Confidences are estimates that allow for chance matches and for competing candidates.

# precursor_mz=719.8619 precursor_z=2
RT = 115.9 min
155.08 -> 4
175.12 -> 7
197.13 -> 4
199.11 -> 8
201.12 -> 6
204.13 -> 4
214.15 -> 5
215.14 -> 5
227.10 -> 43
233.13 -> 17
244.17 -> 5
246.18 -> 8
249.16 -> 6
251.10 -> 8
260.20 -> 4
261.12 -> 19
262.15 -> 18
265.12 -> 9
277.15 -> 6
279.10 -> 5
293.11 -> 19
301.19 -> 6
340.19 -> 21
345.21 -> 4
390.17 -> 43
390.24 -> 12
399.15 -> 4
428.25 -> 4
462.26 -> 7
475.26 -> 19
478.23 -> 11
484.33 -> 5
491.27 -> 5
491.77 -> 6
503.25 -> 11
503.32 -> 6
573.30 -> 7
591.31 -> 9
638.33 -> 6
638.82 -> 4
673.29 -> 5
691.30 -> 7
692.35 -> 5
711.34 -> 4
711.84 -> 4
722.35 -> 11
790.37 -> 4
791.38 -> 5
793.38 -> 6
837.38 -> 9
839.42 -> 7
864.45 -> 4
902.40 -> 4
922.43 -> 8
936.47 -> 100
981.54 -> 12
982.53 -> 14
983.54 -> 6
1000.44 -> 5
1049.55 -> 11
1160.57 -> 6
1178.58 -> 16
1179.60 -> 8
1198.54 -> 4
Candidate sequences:
1. YPEIPFTESEVK, 99%
Mods: none
Formula: C67H99N13O22
Monoisotopic mass: 1437.7028 Da
Precursor mass error: +4.5 ppm
Backbone bonds with an ion: 8 of 11
From protein: Uncharacterized protein aq_1776 (aq_1776, O67652)
Protein's organism: Aquifex aeolicus
Peak annotations: PE-CO internal (199.11) | PE internal (227.10) | a2 (233.13) | y2 (246.18) | b2 (261.12) | PEI internal (340.19) | b3 (390.17) | y4 (462.26) | b4 (503.25) | y11++ (638.33) | y6 (692.35) | y7 (839.42) | y8 (936.47) | y9 (1049.55) | y10 (1178.58)

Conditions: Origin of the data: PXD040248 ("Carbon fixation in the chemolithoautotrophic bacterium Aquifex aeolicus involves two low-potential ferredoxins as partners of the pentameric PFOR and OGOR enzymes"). Taxonomy: Aquifex aeolicus. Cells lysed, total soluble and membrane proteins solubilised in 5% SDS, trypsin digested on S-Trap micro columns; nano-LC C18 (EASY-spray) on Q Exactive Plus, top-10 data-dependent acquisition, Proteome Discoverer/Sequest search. The sample: strain: VF5; material: cells; medium: SME mineral medium with thiosulfate under H2/CO2; time: late exponential phase; extract: total protein extract (5% SDS), S-Trap digestion. The sample was digested using trypsin. How were the ions fragmented? By HCD.